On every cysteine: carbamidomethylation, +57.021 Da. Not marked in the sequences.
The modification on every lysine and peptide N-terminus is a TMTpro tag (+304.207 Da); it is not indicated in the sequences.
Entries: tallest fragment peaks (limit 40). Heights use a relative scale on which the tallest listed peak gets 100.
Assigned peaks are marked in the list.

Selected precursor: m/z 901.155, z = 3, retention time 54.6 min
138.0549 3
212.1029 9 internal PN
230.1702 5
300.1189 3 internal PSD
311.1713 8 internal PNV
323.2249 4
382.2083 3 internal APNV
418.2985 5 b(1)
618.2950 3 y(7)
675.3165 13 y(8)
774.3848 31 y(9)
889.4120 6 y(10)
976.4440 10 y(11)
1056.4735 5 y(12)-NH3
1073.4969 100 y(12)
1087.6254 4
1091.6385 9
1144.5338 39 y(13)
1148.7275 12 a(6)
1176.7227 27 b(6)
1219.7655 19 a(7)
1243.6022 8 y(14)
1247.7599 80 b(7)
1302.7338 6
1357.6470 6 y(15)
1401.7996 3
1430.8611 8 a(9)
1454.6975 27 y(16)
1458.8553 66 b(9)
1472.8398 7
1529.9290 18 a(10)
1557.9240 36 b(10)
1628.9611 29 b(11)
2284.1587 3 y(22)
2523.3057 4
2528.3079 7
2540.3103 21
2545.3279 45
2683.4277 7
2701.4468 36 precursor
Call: IKT(-h2o)DGAAPNVAPSDVGGGGGTNR (50%); IKTD(-h2o)GAAPNVAPSDVGGGGGTNR (35%)
The doubt is over which residue is modified.
Species: Rattus norvegicus; Measured neutral mass: 2700.443 Da

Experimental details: Species of origin: Rattus norvegicus. Recorded for this sample: material: hippocampus; time: young adult (8 weeks old at start); tmt mix: ethanol gavage and water gavage rats; fraction: 6. The proteins were cleaved with trypsin. Analysis was carried out on Q Exactive HF.